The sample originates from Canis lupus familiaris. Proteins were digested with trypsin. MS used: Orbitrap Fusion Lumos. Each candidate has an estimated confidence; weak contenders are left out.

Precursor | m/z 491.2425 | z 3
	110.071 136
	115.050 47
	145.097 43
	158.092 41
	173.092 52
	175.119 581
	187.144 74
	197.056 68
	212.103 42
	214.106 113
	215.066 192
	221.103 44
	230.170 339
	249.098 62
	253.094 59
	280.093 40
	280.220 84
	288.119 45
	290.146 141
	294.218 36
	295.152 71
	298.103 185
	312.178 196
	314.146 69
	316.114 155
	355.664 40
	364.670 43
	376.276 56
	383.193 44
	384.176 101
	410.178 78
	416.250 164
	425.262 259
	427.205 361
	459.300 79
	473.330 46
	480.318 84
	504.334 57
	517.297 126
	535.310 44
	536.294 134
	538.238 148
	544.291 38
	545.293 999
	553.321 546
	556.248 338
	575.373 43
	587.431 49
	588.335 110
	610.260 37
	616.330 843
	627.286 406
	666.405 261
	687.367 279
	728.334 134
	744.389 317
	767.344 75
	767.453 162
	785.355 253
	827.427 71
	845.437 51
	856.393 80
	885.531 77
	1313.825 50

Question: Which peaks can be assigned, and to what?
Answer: {"y_1": 175.119, "y_2": 290.146, "y_3": 427.205, "y_3++": 214.106, "y_4": 556.248, "y_5": 627.286, "y_5++": 314.146, "y_6": 728.334, "y_6++": 364.670, "y_7": 785.355, "y_8": 856.393, "b_1": 416.250, "b_2": 545.293, "b_3": 616.330, "b_4": 687.367, "b_5": 744.389, "b_6": 845.437, "y_1-NH3": 158.092, "y_3-NH3": 410.178, "y_4-H2O": 538.238, "y_5-NH3": 610.260, "y_6-H2O++": 355.664, "y_7-H2O": 767.344, "y_7-H2O++": 384.176, "b_6-H2O": 827.427, "a_2": 517.297, "a_3": 588.335, "internal TA-CO": 145.097, "internal TA": 173.092, "internal HD": 253.094, "immonium H": 110.071, "cleaved tag": 230.170}

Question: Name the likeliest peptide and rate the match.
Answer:
#1 [+229.1629]-WEAAGTAEHDR 99%